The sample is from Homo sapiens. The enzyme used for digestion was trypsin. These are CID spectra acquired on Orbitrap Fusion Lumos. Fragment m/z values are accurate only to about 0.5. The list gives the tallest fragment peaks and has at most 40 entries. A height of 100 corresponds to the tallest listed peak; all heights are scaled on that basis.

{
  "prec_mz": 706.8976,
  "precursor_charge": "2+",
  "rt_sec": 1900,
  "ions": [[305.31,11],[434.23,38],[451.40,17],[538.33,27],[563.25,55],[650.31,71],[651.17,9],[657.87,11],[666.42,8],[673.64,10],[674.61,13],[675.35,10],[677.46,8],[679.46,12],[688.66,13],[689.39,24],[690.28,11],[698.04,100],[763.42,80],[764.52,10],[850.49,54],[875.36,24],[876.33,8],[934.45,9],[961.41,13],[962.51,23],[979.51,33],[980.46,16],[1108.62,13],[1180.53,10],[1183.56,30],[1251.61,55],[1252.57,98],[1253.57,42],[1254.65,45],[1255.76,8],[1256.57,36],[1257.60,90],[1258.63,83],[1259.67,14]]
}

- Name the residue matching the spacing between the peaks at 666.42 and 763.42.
  Gap 97.00: proline (P), residue mass 97.05.

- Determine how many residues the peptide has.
  Residues: 7.

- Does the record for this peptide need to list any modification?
  Yes, modified as follows: a TMTpro tag on the N-terminus and a TMTpro tag on K7.

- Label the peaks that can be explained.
  451.40 (y1 +K(+304.21)), 538.33 (y2 +S), 666.42 (y3 +Q), 763.42 (y4 +P), 850.49 (y5 +S), 979.51 (y6 +E), 434.23 (b1 +(+304.21)-E), 563.25 (b2 +E), 650.31 (b3 +S), 875.36 (b5 +PQ), 961.41 (y6-18), 934.45 (a6), 962.51 (b6 or y6-17), 698.04 (prec-18^2), 651.17 (b3 M+1), 764.52 (y4 M+1), 876.33 (b5 M+1), 980.46 (y6 M+1)

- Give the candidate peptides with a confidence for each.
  {"(+304.21)-EESPQSK(+304.21)": "high"}

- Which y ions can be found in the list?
  y1, y2, y3, y4, y5 and y6.

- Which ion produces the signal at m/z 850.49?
  You are looking at y5 at m/z 850.49, which corresponds to the last 5 residues (SPQSK), charge 1+.